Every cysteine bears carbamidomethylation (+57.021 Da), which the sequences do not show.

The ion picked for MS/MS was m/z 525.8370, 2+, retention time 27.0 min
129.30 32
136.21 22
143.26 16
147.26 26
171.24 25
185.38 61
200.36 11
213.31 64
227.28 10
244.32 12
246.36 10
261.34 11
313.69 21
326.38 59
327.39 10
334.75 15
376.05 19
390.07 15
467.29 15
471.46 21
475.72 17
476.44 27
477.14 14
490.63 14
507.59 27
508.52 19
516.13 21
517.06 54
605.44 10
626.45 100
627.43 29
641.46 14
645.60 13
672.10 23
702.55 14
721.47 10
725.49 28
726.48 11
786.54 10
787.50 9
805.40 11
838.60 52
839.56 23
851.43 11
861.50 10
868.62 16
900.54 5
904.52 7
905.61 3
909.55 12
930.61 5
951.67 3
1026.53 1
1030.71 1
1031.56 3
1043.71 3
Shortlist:
- VILVPERPK (99%)
Modifications: none | Formula: C49H87N13O12 | Precursor mass error: -0.3 ppm | Share of listed intensity explained: 56% | Backbone bonds with an ion: 6 of 8 | Order not fixed by the main ion series: P5-R7
Fragment matches: 129.30 y1-H2O, 147.26 y1, 185.38 a2, 213.31 b2, 227.28 y2-NH3, 244.32 y2, 313.69 y5²⁺, 326.38 b3, 476.44 y8²⁺, 517.06 prec-H2O²⁺, 626.45 y5, 627.43 y5 iso1, 725.49 y6, 726.48 y6 iso1, 838.60 y7, 839.56 y7 iso1, 904.52 b8, 905.61 b8 iso1, 951.67 y8

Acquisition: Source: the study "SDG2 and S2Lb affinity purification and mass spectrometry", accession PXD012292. Biological source: Arabidopsis thaliana. Conditions of this sample: material: seedlings; time: 10 days old. Proteins were digested with trypsin. Source instrument: Orbitrap Fusion. Expect fragment mass errors of up to 0.5 m/z.